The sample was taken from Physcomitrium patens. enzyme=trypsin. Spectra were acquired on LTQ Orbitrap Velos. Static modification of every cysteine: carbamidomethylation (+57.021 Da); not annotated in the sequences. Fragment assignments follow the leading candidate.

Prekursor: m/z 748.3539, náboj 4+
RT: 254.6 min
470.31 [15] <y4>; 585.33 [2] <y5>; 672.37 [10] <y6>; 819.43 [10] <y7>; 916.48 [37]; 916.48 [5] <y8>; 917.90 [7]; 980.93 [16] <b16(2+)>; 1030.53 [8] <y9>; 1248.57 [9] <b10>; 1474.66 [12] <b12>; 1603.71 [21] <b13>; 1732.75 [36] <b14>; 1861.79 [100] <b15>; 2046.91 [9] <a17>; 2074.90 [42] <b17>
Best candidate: [+42.0106]-AGRYDRNPFEPEEEEVNPFSDPVVR, probability 90%
PTMs: acetylation on the N-terminus
Molecular formula: C131H192N36O45
Theoretical neutral mass: 2989.3842 Da
Mass error: +0.8 ppm
Bond coverage: 11 of 24
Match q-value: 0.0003
Taxon: Physcomitrium patens
Observed mass: 2989.386 Da
Residues whose order the peaks leave open: A1-E10, P11-E12, P22-R25